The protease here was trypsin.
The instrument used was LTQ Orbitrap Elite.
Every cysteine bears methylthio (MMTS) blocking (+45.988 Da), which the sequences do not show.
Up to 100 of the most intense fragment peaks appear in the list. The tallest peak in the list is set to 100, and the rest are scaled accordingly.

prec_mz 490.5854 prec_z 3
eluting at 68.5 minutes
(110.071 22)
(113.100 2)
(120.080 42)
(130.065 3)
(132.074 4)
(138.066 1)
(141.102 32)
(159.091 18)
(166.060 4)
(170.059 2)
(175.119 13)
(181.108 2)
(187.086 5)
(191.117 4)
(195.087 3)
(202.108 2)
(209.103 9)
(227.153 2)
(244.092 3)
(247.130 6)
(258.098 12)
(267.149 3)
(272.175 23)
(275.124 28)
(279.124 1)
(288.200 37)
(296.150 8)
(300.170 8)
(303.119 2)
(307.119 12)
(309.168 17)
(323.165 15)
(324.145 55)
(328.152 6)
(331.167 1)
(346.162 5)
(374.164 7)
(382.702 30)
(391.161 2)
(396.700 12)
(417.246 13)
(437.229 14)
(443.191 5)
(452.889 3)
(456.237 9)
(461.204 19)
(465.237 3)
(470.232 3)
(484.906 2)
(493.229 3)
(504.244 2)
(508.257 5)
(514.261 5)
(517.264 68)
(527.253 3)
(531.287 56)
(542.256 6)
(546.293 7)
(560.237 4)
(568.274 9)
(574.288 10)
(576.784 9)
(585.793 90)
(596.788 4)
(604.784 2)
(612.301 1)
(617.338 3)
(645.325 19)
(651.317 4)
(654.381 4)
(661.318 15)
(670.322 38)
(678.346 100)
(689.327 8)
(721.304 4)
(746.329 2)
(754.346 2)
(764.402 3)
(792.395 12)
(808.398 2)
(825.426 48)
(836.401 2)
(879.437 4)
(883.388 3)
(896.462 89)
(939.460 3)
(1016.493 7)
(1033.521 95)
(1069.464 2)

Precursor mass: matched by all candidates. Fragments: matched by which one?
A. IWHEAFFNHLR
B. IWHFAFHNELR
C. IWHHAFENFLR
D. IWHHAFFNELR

Final answer: D, IWHHAFFNELR. b and y ions matched: 7 for A, 12 for B, 15 for C and 19 for D.

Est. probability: 0.99
Explained peaks: {"175.119": "y1", "288.200": "y2", "417.246": "y3", "531.287": "y4", "825.426": "y6", "896.462": "y7", "1033.521": "y8", "517.264": "y8^2", "585.793": "y9^2", "452.889": "y10^3", "300.170": "b2", "437.229": "b3", "574.288": "b4", "645.325": "b5", "323.165": "b5^2", "792.395": "b6", "396.700": "b6^2", "939.460": "b7", "470.232": "b7^2", "527.253": "b8^2", "514.261": "y4-17", "331.167": "y5-17^2", "808.398": "y6-17", "879.437": "y7-17", "1016.493": "y8-17", "508.257": "y8-18^2", "576.784": "y9-18^2", "670.322": "y10-17^2", "272.175": "a2", "546.293": "a4", "764.402": "a6", "484.906": "p-17^3", "181.108": "int HA-28", "209.103": "int HA", "244.092": "int NE", "247.130": "int HH-28", "275.124": "int HH", "296.150": "int WH-28", "324.145": "int WH", "346.162": "int HHA", "391.161": "int FNE", "461.204": "int WHH", "493.229": "int HHAF", "504.244": "int FNEL", "110.071": "imm. H", "120.080": "imm. F", "159.091": "imm. W"}